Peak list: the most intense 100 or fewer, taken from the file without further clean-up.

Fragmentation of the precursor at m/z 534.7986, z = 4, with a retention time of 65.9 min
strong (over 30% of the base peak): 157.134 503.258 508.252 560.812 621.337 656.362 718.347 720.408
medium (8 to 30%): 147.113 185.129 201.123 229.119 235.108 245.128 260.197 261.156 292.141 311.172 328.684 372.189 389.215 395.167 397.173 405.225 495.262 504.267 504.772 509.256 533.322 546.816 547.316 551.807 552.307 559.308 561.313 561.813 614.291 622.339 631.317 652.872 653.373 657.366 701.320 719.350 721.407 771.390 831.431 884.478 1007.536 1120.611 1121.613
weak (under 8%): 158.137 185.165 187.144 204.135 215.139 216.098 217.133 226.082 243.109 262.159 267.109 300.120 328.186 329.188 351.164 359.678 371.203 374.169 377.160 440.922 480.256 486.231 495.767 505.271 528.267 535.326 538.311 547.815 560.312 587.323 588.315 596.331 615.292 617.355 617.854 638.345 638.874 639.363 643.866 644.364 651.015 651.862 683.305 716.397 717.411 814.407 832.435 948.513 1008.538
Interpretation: ALPGHLKPFETLLSQNQGGK picked at isotope +1, 90%
Modified residues: none | Elemental formula: C96H155N27O28 | Calculated monoisotopic mass: 2134.1535 Da | Explained intensity: 35% | Cleavages seen: 10 of 19 | Precursor neutral mass: 2135.165 Da (M+1 peak)
Matched peaks:
147.11,y1
204.14,y2
261.16,y3
389.22,y4
503.26,y5
631.32,y6
718.35,y7
359.68,y7²⁺
831.43,y8
651.02,y18³⁺
185.13,b2
596.33,b11²⁺
652.87,b12²⁺
371.20,y4-H2O
372.19,y4-NH3
486.23,y5-NH3
614.29,y6-NH3
701.32,y7-NH3
351.16,y7-NH3²⁺
814.41,y8-NH3
587.32,b11-H2O²⁺
643.87,b12-H2O²⁺
157.13,a2
243.11,internal QGG
292.14,internal PGH
374.17,internal PFE
405.23,internal LPGH
533.32,internal PGHLK
158.14,a2+i
262.16,y3+i
615.29,y6-NH3+i
644.36,b12-H2O²⁺+i
653.37,b12²⁺+i
719.35,y7+i
832.44,y8+i
Likely interfering peptide: HEQILVLDPPSDLK (3+, m/z 535.30): y2 260.20, b2 267.11, b3 395.17, b4 508.25, y5 559.31, b5 621.34, y6 656.36, b6 720.41, y7 771.39, y8 884.48, b8 948.51

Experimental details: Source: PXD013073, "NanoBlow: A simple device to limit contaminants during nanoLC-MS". The origin of the sample is Mus musculus. Sample conditions: material: brain tryptic digest; dose: 100 ng peptide injected. Digestion protease: trypsin. These are HCD spectra acquired on Q Exactive.